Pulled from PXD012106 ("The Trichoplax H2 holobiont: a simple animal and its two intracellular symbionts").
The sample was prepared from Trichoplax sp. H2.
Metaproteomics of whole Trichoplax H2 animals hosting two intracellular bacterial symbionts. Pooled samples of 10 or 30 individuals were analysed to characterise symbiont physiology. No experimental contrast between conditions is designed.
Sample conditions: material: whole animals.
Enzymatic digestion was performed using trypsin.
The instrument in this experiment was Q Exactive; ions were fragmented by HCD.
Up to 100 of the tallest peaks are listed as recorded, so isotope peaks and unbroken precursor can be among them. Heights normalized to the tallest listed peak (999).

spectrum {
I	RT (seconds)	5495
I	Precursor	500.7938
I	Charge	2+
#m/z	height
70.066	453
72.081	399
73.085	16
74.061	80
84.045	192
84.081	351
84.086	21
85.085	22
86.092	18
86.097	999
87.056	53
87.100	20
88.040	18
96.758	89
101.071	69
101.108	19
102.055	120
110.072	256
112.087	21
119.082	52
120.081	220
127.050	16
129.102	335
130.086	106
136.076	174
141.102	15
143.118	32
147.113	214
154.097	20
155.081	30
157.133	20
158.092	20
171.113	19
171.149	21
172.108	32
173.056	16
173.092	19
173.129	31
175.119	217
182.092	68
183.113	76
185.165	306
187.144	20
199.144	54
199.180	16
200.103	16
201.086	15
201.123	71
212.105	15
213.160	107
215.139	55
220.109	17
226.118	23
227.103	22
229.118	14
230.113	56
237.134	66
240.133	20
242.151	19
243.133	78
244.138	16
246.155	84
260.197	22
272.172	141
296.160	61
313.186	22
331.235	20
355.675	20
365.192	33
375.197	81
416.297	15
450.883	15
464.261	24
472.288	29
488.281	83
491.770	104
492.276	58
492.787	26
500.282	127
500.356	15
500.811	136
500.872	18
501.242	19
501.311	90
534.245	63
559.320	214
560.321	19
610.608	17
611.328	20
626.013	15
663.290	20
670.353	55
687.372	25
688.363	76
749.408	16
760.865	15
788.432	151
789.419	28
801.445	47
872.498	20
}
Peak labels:
  86.097 imm L/I
  72.081 imm V
  185.165 a2
  175.119 y1
  559.320 y5
  84.045 imm E-H2O
  788.432 y7
  102.055 imm E
  213.160 b2
  488.281 y4
  375.197 y3
  74.061 imm T
  101.071 imm Q
  670.353 y6-NH3
  687.372 y6
  313.186 int QAL
  112.087 imm R-NH3
  87.100 imm L/I isotope
  158.092 y1-NH3
  560.321 y5 isotope
  73.085 imm V isotope
Best candidate: LVTQALAER
Reliability: firm
Other possibilities: n/a
Mods: none; Molecular formula: C43H77N13O14; Calculated monoisotopic mass: 999.5713 Da; Intensity explained: 40%; Bond coverage: 6 of 8; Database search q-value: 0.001; Source protein: Armadillo repeat-containing protein 6 (TRIADDRAFT_54752, B3RSW5); Position in protein: 301-309; Order taken from the database: L1-V2, A7-E8